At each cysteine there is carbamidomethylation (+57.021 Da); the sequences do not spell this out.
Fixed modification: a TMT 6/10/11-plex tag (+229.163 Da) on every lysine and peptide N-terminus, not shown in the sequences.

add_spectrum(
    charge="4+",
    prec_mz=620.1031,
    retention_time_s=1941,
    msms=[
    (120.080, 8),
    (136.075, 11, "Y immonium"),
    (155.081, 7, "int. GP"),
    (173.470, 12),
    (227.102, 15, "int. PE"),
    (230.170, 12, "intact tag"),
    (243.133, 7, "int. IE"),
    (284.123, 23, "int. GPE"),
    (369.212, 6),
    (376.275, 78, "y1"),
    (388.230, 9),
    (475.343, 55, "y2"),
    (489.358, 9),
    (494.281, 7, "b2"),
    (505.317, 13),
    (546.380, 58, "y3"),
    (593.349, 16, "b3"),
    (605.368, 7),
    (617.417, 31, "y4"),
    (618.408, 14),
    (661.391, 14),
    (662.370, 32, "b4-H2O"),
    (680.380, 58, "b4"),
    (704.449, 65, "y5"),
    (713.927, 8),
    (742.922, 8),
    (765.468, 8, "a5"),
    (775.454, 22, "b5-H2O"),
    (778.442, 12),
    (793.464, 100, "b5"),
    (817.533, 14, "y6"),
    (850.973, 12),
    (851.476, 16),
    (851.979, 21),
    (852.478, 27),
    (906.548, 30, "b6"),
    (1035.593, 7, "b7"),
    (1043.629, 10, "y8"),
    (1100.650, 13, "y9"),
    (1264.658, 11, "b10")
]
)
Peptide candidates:
1) YTVSLIEGDGIGPEISAAVK, probability 0.99
Modifications: only the fixed ones; Precursor mass error: +0.1 ppm; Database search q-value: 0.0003; Protein: Isocitrate dehydrogenase [NAD] subunit 2, mitochondrial (CTHT_0033640, G0S5U4); Measured neutral mass: 2476.383 Da

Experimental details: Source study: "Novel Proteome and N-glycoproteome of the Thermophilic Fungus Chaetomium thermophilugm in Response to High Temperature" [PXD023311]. Source organism: Thermochaetoides thermophila. Recorded for this sample: strain: CGMCC 3.17990; material: mycelium; medium: CCM medium; time: 3 days growth; temperature: 30, 50 and 55 °C mixed in one TMT set; fraction: 1. The sample was digested using trypsin. MS2 spectra: HCD, acquired on Q Exactive Plus.